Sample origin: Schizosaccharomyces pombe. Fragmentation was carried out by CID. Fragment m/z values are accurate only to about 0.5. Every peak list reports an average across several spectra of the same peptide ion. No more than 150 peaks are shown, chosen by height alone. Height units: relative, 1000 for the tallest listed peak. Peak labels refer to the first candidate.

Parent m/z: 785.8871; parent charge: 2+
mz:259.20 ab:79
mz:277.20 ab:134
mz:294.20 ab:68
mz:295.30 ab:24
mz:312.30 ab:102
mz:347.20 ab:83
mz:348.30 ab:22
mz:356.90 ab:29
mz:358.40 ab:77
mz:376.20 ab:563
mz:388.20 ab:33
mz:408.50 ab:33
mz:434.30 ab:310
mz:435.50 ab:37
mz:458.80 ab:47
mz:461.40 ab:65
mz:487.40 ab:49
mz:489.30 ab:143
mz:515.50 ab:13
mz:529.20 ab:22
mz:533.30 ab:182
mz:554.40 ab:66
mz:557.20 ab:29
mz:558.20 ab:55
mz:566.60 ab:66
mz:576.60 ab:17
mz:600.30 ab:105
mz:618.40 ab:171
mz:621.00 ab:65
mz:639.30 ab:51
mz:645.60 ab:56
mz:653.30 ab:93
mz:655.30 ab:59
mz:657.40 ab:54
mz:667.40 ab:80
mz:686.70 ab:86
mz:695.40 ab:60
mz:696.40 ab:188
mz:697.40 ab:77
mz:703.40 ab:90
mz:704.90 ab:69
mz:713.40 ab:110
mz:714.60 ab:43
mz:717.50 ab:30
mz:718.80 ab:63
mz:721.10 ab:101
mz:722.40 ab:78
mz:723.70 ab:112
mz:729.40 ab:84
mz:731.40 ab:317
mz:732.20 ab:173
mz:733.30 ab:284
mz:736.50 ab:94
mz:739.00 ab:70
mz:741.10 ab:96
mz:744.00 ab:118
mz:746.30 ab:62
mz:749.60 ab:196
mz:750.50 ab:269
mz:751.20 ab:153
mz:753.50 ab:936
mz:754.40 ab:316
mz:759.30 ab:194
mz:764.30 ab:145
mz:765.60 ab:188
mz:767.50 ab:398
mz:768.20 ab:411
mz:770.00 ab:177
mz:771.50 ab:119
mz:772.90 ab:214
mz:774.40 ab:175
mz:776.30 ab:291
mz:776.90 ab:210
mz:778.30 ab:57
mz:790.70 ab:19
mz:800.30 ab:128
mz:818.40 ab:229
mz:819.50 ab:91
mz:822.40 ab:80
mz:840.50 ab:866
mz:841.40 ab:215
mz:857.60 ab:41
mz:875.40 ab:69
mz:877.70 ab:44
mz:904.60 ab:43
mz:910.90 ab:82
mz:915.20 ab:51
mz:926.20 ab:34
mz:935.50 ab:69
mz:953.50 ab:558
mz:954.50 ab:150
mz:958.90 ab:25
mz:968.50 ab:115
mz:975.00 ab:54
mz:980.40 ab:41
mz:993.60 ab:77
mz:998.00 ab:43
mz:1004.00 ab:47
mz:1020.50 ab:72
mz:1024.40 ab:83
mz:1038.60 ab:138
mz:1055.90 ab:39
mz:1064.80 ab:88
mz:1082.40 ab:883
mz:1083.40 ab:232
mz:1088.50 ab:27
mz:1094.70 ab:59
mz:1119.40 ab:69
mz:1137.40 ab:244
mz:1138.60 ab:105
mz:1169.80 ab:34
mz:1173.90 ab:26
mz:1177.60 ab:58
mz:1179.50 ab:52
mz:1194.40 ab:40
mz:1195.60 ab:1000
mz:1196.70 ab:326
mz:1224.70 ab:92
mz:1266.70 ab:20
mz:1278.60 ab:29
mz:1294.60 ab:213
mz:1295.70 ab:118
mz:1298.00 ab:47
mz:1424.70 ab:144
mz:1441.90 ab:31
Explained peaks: 347.20 y3 +AEK, 434.30 y4 +S, 533.30 y5 +V, 696.40 y6 +Y, 753.50 y7 +G, 840.50 y8 +S, 953.50 y9 +L, 1082.40 y10 +E, 1195.60 y11 +I, 1294.60 y12 +V, 277.20 b2 +M(+15.99)E, 376.20 b3 +V, 489.30 b4 +I, 618.40 b5 +E, 731.40 b6 +L, 818.40 b7 +S, 875.40 b8 +G, 1038.60 b9 +Y, 1137.40 b10 +V, 1224.70 b11 +S, 1424.70 b13 +AE, 822.40 y8-H2O, 935.50 y9-H2O, 1177.60 y11-H2O, 600.30 b5-H2O, 713.40 b6-H2O, 800.30 b7-H2O, 1020.50 b9-H2O, 1119.40 b10-H2O, 703.40 a6, 776.90 prec-H2O^2, 697.40 y6 M+1, 714.60 b6-H2O M+1, 754.40 y7 M+1, 819.50 b7 M+1, 841.40 y8 M+1, 954.50 y9 M+1, 1083.40 y10 M+1, 1138.60 b10 M+1, 1196.70 y11 M+1
Best hit: M(+15.99)EVIELSGYVSAEK
Certainty: 99%
Calculated monoisotopic mass: 1569.7596 Da | Explained intensity: 58% | Backbone bonds with an ion: 11 of 13 | Protein: Lon protease homolog, mitochondrial (pim1, Q09769) | Residues whose order the peaks leave open: M1-E2, A12-E13